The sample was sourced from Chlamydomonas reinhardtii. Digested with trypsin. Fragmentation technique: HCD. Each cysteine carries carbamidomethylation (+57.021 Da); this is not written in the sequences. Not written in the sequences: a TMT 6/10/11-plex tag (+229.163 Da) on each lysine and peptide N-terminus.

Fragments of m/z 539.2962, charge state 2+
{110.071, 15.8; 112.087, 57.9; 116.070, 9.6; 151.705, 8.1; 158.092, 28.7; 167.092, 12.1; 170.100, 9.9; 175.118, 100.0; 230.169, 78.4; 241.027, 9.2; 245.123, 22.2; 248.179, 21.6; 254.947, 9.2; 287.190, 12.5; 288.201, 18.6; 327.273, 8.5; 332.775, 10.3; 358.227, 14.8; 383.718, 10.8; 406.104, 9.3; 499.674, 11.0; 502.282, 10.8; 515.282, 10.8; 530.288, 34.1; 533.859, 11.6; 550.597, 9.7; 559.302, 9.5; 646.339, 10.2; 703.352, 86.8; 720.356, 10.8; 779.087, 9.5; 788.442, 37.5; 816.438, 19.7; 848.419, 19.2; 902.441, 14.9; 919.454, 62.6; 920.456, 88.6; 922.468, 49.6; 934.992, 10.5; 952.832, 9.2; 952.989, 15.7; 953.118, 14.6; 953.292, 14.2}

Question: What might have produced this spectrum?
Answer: GAGSGSGLSR [0.99]

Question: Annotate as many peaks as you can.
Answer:
112.087 → R-NH3 immonium
158.092 → y1-NH3
175.118 → y1
230.169 → tag ion
245.123 → y2-NH3
287.190 → b1
358.227 → b2
502.282 → b4
530.288 → precursor-H2O++
559.302 → b5
646.339 → b6
703.352 → b7
720.356 → y8
788.442 → a8
816.438 → b8

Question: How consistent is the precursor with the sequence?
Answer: Calculated m/z 539.2961 implies an error of +0.1 ppm.

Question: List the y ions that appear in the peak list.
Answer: y1 and y8.

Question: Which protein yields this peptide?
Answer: Dynein gamma chain, flagellar outer arm (ODA2, Q39575), residues 4198 to 4207; the same sequence is also encoded elsewhere (other genes: 1).